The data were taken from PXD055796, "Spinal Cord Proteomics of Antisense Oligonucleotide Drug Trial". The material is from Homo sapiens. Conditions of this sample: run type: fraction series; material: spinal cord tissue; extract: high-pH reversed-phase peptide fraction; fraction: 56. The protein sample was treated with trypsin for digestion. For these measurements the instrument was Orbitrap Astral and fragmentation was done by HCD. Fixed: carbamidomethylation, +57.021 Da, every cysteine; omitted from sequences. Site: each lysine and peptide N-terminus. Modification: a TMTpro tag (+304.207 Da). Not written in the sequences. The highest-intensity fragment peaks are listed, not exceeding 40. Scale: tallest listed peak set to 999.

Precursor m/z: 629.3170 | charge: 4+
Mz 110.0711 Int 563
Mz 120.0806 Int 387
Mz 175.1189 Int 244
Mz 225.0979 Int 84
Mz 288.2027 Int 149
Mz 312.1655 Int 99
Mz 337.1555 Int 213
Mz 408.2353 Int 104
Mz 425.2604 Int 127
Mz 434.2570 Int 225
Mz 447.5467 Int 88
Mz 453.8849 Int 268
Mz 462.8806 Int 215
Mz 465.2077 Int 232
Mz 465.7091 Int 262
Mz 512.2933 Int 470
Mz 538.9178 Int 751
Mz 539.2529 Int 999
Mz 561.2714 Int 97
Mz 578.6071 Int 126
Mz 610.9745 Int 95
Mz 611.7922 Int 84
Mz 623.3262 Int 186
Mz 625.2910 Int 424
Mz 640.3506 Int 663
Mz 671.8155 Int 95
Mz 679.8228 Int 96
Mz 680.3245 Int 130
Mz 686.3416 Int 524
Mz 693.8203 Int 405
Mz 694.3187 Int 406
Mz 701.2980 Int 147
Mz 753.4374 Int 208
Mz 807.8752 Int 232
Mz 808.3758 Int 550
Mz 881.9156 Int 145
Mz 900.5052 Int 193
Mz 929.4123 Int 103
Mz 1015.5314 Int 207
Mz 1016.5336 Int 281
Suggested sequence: EHDYRDEHLDFIQSHLR
P(correct): 0.99
Elemental formula: C104[13C]7H165N31[15N]2O34
Theoretical neutral mass: 2513.2372 Da
Precursor mass error: +0.7 ppm
Intensity explained: 72%
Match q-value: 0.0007
Protein: Cytoplasmic dynein 1 light intermediate chain 2 (DYNC1LI2, O43237)
Species: Homo sapiens
Measured neutral mass: 2513.239 Da
Stretches of unproven order: H2-D3, Y4-E7
Identified fragments: 110.0711 is immonium H | 120.0806 is immonium F | 175.1189 is y1+ | 225.0979 is internal SH | 288.2027 is y2+ | 312.1655 is y5-NH3++ | 408.2353 is y3-NH3+ | 425.2604 is y3+ | 434.2570 is b1+ | 462.8806 is b8+++ | 512.2933 is y4+ | 538.9178 is b10+++ | 539.2529 is b10+++ M+1 | 623.3262 is y5-NH3+ | 625.2910 is b7++ | 640.3506 is y5+ | 686.3416 is b3+ | 693.8203 is b8++ | 694.3187 is b8++ M+1 | 753.4374 is y6+ | 807.8752 is b10++ | 900.5052 is y7+ | 1015.5314 is y8+